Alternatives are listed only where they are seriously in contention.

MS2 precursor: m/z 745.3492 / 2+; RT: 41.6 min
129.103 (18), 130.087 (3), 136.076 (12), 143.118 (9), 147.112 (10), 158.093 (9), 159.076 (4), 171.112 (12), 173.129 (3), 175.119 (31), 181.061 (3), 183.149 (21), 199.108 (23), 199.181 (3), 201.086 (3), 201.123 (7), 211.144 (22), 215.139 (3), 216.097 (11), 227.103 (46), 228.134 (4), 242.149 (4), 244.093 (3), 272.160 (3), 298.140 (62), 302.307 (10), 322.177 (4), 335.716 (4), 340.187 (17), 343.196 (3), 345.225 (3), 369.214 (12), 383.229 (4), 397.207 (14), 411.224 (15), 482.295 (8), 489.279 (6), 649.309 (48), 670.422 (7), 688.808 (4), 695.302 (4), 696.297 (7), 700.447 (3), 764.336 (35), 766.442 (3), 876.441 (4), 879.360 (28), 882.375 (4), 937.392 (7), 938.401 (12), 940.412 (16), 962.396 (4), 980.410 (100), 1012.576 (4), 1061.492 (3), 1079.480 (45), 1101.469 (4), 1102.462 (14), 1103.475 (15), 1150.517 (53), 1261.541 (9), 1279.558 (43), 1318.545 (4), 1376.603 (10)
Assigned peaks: y9 = 980.41; PEA internal = 298.14; y11 = 1150.52; y6 = 649.31; PE internal = 227.10; y10 = 1079.48; y12 = 1279.56; y7 = 764.34; y1 = 175.12; y8 = 879.36; PE-CO internal = 199.11; b2 = 211.14; a2 = 183.15; b3 = 340.19; b4 = 411.22; PEAV internal = 397.21; AV internal = 171.11; y13 = 1376.60; AV-CO internal = 143.12; y1-NH3 = 158.09; y12-H2O = 1261.54; VT internal = 201.12; y5 = 489.28; a4 = 383.23; y9-H2O = 962.40; y13++ = 688.81; b3-H2O = 322.18; VT-CO internal = 173.13; EA internal = 201.09; y3 = 345.23; AVT internal = 272.16
Top candidate: LPEAVTDDC[+57.0215]GSLGR (99%)
Calculated mass: 1488.6879 Da
Mass error: -2.7 ppm
Explained intensity: 75%
Bond coverage: 11 of 13
Source protein: Prominin-2 (Prom2, Q3UUY6)
Position in protein: 22-35
Cleavage: one end was not made by the enzyme
Residues the ladder does not order: G10-S11, L12-G13

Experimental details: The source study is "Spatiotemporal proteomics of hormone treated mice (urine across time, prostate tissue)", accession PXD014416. The sample was prepared from Mus musculus. Sample conditions: material: prostate; treatment: untreated; time: 8 weeks. Digestion protease: trypsin. Acquisition details: instrument Q Exactive, fragmentation HCD.